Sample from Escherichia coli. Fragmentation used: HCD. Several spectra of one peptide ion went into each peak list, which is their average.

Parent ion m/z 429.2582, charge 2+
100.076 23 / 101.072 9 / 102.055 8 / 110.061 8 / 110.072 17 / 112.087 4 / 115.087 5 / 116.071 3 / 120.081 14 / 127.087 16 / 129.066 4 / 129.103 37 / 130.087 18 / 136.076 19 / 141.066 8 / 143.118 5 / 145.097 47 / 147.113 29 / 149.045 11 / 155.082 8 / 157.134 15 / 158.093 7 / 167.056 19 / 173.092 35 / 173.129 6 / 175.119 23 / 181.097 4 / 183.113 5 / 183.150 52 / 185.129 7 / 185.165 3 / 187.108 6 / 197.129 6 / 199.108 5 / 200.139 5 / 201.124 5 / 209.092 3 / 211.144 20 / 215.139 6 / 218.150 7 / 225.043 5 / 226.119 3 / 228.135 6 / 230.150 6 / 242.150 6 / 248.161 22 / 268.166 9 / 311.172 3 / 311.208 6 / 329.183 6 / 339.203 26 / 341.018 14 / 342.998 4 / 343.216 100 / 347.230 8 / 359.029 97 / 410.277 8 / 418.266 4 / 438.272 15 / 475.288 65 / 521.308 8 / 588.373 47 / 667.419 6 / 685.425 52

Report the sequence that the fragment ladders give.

The precursor ion at m/z 429.2582 carries charge 2+, so its neutral mass is 856.502 Da.

In the y series, reading runs from the C-terminus and begins at water plus a proton (19.018):
y1 147.113: +128.095 = K
y2 248.161: +101.048 = T
y3 347.230: +99.069 = V
y4 418.266: +71.036 = A
y5 475.288: +57.022 = G
y6 588.373: +113.085 = L/I
y7 685.425: +97.052 = P
Spacing between the final y ion and MH+: 172.08 = a gap that may be A + T (this step gives no order)

From these steps alone: <gap 172.08>PLGAVTK. Leu and Ile weigh the same, so both are written L.

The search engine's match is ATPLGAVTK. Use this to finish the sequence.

AT accounts for the 172.08 gap (calc. 172.085).
Its calculated mass is 856.502 Da, and the precursor gives 856.502.

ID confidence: 99%
Peak assignments: 147.113 -> y_1, 248.161 -> y_2, 347.230 -> y_3, 418.266 -> y_4, 475.288 -> y_5, 588.373 -> y_6, 685.425 -> y_7, 343.216 -> y_7 2+, 173.092 -> b_2, 129.103 -> y_1-H2O, 130.087 -> y_1-NH3, 230.150 -> y_2-H2O, 201.124 -> y_4-NH3 2+, 667.419 -> y_7-H2O, 155.082 -> b_2-H2O, 145.097 -> a_2, 242.150 -> a_3, 101.072 -> internal GA-CO, 129.066 -> internal GA, 181.097 -> internal TP-H2O, 183.150 -> internal PL-CO, 199.108 -> internal TP, 211.144 -> internal PL, 228.135 -> internal GAV, 268.166 -> internal PLG, 329.183 -> internal GAVT, 339.203 -> internal PLGA, 438.272 -> internal PLGAV